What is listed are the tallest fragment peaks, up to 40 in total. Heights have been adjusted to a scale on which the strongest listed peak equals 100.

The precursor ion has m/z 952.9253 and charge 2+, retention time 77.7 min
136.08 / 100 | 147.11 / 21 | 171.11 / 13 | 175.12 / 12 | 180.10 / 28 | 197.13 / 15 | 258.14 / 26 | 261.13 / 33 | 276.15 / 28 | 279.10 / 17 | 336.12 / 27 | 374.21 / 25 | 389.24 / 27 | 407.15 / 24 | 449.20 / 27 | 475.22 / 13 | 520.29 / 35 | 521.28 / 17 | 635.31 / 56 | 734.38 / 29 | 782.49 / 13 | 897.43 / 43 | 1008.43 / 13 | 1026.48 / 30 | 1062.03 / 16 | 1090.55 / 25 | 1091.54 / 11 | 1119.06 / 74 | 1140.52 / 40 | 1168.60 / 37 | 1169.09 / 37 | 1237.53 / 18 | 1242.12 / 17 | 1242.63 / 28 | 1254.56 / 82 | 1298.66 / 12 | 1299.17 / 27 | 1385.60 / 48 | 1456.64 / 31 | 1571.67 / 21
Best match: LGYDAMNNEYVDMIEK
ID confidence: 99%
Chemical formula: C82H125N19O29S2 | Monoisotopic mass: 1903.8332 Da | Matched intensity: 62% | Cleavages seen: 14 of 15 | Observed mass: 1903.836 Da | Residues the ladder does not order: L1-G2
Ion assignments: 136.08: imm. Y; 147.11: y1; 171.11: b2; 258.14: y2-H2O; 276.15: y2; 279.10: int. YD; 336.12: int. GYD; 389.24: y3; 407.15: int. NEY; 449.20: b4; 520.29: y4; 635.31: y5; 734.38: y6; 897.43: y7; 1026.48: y8; 1140.52: y9; 1237.53: y10-NH3; 1254.56: y10; 1385.60: y11; 1456.64: y12; 1571.67: y13

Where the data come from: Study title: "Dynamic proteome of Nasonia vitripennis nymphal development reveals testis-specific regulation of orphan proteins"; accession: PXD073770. In terms of species, the sample is from Nasonia vitripennis. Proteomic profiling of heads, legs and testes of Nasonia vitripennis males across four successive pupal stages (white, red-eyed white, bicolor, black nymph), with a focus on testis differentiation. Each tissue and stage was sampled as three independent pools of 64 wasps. Proteins were digested with trypsin. Instrument for these spectra: Q Exactive HF.